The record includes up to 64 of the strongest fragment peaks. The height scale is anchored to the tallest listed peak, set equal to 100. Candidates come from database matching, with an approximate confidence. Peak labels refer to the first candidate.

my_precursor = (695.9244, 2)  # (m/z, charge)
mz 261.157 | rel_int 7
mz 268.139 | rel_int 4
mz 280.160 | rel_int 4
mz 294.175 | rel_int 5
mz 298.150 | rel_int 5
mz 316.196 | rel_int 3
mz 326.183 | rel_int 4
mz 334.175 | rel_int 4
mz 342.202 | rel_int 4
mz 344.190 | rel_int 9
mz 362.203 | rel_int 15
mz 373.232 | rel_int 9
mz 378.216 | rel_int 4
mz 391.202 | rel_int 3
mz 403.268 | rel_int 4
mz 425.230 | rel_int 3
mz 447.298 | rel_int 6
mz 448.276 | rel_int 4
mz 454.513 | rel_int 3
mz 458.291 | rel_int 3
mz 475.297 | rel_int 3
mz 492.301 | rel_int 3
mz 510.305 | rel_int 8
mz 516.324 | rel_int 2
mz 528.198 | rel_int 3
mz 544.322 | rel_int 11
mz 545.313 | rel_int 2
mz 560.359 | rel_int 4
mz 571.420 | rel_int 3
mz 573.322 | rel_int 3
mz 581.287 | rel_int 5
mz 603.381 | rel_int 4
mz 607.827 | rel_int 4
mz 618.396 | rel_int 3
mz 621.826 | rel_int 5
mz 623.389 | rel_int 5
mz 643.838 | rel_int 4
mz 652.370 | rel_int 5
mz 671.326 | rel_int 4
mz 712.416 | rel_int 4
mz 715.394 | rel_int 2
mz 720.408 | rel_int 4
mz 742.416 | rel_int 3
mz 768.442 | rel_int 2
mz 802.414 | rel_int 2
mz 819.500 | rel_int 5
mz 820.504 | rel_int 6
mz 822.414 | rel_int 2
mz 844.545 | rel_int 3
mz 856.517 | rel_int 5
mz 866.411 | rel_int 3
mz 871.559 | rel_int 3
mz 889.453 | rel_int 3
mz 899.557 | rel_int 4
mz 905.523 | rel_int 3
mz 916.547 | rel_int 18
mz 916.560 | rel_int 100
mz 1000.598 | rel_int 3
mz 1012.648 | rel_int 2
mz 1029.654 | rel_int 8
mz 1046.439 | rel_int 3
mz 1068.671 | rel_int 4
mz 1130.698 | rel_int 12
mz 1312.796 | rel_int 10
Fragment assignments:
m/z 261.157: b2
m/z 344.190: b3-H2O
m/z 362.203: b3
m/z 447.298: a4
m/z 475.297: b4
m/z 510.305: y4
m/z 544.322: int(PPVLH)
m/z 560.359: int(PVLHL)
m/z 623.389: y5
m/z 819.500: y7
m/z 916.560: y8
m/z 1000.598: b9-H2O
m/z 1029.654: y9
m/z 1130.698: y10
Likeliest peptide: FLTLPPVLHLQL
Match probability: 99%
Mods: none | Formula: C69H111N15O15 | Monoisotopic mass: 1389.8384 Da | Precursor mass error: -3.0 ppm | Backbone bonds with an ion: 6 of 11 | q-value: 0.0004 | Protein: Ubiquitin carboxyl-terminal hydrolase 7 (Usp7, Q6A4J8) | Location: 396-407 | Organism: Mus musculus | Specificity: one end was not made by the enzyme | Order taken from the database: F1-L2, P6-V7, H9-L12

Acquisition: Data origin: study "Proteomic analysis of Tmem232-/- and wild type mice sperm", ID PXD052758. The sample under study is from Mus musculus. Sample details: material: sperm from caudal epididymis; time: 8 weeks old; multiplexed genotypes: Tmem232 knockout and wild type. The protein sample was treated with trypsin for digestion. Run on timsTOF Pro. Processing: isotope clusters collapsed and converted to charge 1; other peaks left as measured.